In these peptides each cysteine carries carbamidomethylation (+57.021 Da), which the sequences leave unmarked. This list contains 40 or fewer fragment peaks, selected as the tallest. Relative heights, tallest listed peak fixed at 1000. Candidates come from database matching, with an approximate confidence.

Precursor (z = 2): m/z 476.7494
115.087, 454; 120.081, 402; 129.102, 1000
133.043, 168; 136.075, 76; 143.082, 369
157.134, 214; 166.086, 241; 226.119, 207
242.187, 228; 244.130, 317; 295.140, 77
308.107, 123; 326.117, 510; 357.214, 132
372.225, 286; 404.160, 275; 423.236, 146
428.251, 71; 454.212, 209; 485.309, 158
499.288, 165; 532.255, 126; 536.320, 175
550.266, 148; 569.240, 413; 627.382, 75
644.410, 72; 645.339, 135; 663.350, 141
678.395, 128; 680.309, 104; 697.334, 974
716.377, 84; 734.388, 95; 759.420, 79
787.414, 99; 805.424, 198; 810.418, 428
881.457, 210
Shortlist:
- AALKDKCF [high, 99%]
Modified residues: only the fixed ones | Elemental formula: C42H69N11O12S | Error: -0.6 ppm | Backbone bonds with an ion: 7 of 7 | Source protein: Glucosidase 2 subunit beta (CELE_ZK1307.8, G5EC87) | Protein positions: 392-399 | Species: Caenorhabditis elegans | Neutral mass: 951.484 Da
Identified fragments: y1 at 166.086; y2 at 326.117; y3 at 454.212; y4 at 569.240; y5 at 697.334; y6 at 810.418; y7 at 881.457; b2 at 143.082; b5 at 499.288; b6 at 627.382; b7 at 787.414; y2-H2O at 308.107; y5-NH3 at 680.309; a2 at 115.087; a7 at 759.420; int LK at 242.187; int KD at 244.130; int LKD at 357.214; int KDK at 372.225; int DKC at 404.160; int ALKD at 428.251; int LKDK at 485.309; int KDKC at 532.255; imm F at 120.081; imm C(cam) at 133.043

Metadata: Origin (species): Caenorhabditis elegans. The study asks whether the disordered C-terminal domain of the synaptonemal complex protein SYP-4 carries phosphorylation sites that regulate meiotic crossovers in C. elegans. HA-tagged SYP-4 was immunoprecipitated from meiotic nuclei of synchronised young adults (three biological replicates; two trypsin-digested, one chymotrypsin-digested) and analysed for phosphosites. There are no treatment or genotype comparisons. Sample conditions: strain: syp-4::ha(ie29); gfp::cosa-1(meIs8); genotype: HA-tagged SYP-4, GFP-tagged COSA-1; material: meiotic nuclei from germline; time: young adult (48 hours after L1); medium: peptone-enriched nematode growth medium with E. coli OP50; treatment: bait: anti-HA antibody (SYP-4::HA); extract: anti-HA immunoprecipitation, in-gel digestion. The protease used was chymotrypsin.